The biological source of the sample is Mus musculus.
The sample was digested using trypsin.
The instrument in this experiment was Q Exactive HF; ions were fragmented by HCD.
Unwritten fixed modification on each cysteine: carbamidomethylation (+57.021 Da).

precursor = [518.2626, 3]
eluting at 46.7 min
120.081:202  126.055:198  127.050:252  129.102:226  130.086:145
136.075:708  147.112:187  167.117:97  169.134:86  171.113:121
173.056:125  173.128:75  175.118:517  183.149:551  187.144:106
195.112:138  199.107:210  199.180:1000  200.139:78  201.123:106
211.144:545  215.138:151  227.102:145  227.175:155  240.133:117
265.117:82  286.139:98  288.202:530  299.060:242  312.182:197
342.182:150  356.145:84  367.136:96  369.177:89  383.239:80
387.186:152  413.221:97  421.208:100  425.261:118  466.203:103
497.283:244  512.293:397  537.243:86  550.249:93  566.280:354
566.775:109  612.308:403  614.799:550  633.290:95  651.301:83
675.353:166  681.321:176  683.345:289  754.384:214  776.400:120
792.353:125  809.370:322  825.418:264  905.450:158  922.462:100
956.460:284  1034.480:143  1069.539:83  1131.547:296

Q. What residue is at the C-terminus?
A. Lysine, symbol K.

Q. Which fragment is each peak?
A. y1 +K (147.112), y3 +HV (383.239), y5 +GG (497.283), y6 +N[+0.9840] (612.308), y7 +A (683.345), y8 +A (754.384), y9 +A (825.418), y10 +M (956.460), y11 +L (1069.539), b2 +GD (173.056), b3 +I (286.139), b4 +T (387.186), y1-H2O (129.102), y1-NH3 (130.086), b4-H2O (369.177), internal PLM (342.182), internal N[+0.9840]GGH (367.136), internal PLMA (413.221)

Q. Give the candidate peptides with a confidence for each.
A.
* GDITPLMAAAN[+0.9840]GGHVK, probability 99%

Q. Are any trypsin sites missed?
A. None.